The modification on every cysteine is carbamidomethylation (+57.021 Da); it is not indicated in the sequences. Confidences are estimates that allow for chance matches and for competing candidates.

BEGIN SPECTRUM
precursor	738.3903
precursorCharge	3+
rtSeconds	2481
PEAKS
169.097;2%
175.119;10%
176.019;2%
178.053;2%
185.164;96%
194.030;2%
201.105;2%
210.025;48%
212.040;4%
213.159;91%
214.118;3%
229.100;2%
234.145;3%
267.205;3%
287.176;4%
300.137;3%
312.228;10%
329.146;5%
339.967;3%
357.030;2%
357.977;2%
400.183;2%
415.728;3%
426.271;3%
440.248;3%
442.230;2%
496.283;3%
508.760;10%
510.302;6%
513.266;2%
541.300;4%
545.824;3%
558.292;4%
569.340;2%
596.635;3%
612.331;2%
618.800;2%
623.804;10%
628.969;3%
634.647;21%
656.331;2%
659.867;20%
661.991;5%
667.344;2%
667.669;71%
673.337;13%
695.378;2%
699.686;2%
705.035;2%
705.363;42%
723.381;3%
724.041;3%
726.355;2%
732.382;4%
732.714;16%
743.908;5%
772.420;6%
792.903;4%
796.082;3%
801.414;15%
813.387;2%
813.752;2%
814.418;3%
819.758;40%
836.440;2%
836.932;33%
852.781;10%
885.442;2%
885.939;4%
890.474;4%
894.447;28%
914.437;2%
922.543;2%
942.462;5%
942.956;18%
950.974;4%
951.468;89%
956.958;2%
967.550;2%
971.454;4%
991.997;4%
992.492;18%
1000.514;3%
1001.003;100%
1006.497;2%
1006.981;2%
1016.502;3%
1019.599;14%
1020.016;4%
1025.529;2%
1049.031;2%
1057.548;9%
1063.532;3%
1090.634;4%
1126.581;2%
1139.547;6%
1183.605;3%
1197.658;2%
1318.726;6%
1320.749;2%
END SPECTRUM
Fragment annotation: 175.119 (y1), 185.164 (a2), 213.159 (b2), 214.118 (internal VN), 287.176 (y4^2), 312.228 (b3), 329.146 (internal VND), 400.183 (internal VNDA), 415.728 (y6^2), 426.271 (b4), 442.230 (internal LVND), 508.760 (y8^2), 541.300 (b5), 612.331 (b6), 623.804 (y10^2), 634.647 (y16^3), 667.669 (y17^3), 673.337 (y11^2), 705.363 (y18^3), 732.382 (p-H2O^3), 732.714 (p-NH3^3), 792.903 (y13-NH3^2), 801.414 (y13^2), 836.932 (y14^2), 885.442 (y15-H2O^2), 885.939 (y15-NH3^2), 894.447 (y15^2), 942.462 (y7-NH3), 942.956 (y16-NH3^2), 951.468 (y16^2), 967.550 (b9), 991.997 (y17-H2O^2), 992.492 (y17-NH3^2), 1001.003 (y17^2), 1016.502 (y8), 1020.016 (b18^2), 1049.031 (y18-NH3^2), 1057.548 (y18^2), 1197.658 (b11)
Candidates:
#1 VLVNDAQKVTEGQ[Deamidated]QERLER (55%)
#2 VLVNDAQKVTEGQQ[Deamidated]ERLER (40%)
Positional isomers that this scan does not fully resolve.
Protein's organism: Homo sapiens
Measured neutral mass: 2212.149 Da

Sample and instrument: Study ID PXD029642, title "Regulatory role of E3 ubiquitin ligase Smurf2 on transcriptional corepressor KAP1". Taxonomy: Homo sapiens. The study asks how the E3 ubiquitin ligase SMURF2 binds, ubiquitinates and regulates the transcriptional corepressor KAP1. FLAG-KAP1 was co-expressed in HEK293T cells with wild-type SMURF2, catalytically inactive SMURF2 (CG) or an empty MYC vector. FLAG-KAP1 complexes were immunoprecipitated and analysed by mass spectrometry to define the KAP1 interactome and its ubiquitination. Sample conditions: strain: HEK293T; material: cells; genotype: FLAG-KAP1 overexpression. The sample was digested using trypsin. The measurements used Q Exactive as the mass spectrometer and HCD for fragmentation.